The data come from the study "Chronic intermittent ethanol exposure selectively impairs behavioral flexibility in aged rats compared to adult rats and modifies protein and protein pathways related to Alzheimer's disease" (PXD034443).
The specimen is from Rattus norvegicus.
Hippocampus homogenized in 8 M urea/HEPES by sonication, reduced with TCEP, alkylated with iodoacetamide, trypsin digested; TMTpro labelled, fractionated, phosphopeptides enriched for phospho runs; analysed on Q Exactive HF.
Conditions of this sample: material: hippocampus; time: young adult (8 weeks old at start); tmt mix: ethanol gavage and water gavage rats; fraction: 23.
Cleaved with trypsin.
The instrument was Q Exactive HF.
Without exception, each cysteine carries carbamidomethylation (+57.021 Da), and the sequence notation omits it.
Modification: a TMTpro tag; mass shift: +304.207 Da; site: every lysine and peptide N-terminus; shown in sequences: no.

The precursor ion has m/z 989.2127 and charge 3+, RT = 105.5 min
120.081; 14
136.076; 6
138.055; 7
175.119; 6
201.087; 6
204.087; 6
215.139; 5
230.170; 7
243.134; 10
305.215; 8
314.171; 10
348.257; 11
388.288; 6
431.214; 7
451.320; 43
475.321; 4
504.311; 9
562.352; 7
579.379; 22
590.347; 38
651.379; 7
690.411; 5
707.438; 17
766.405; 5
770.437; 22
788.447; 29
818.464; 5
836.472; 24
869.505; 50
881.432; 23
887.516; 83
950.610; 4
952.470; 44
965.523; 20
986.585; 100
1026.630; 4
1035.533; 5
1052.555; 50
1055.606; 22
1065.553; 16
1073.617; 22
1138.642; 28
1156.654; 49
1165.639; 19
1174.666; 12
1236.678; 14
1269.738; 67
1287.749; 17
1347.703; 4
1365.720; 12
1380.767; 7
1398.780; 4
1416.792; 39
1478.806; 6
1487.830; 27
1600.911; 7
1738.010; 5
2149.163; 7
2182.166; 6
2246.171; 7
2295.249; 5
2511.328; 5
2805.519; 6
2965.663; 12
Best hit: GLDPTVVSTLEALEALSEEQQK
P(correct): 0.99
Formula: C117[13C]14H219N27[15N]4O45
Monoisotopic mass: 2964.6152 Da
Mass error: +0.3 ppm
Intensity explained: 77%
From protein: FERM and PDZ domain-containing protein 4 (Frmpd4, A0A8I6ALA6)
Measured neutral mass: 2964.616 Da
Stretches of unproven order: G1-L2, P4-T5
Peak identities: y1 at 451.320; y2 at 579.379; y3 at 707.438; y4 at 836.472; y5 at 965.523; y6 at 1052.555; y7 at 1165.639; y8 at 1236.678; y9 at 1365.720; y10 at 1478.806; b2 at 475.321; b3 at 590.347; b5 at 788.447; b6 at 887.516; b7 at 986.585; b8 at 1073.617; b9 at 1174.666; b10 at 1287.749; b11 at 1416.792; b12 at 1487.830; b13 at 1600.911; y3-NH3 at 690.411; y4-H2O at 818.464; y6-NH3 at 1035.533; y9-H2O at 1347.703; b5-H2O at 770.437; b6-H2O at 869.505; b8-H2O at 1055.606; b9-H2O at 1156.654; b10-H2O at 1269.738; b11-H2O at 1398.780; a3 at 562.352; EA internal at 201.087; TL internal at 215.139; LE internal at 243.134; LEA internal at 314.171; STLE internal at 431.214; whole tag at 305.215
Another precursor seems to contribute: QAFDDAIAELDTLNEDSYKDSTLIM[Oxidation]QLLR, 4+, precursor 989.01. Ions: y1 at 175.119; b2 at 504.311; b3 at 651.379; b4 at 766.405; b5 at 881.432; b6 at 952.470; b7 at 1065.553; y16 at 2246.171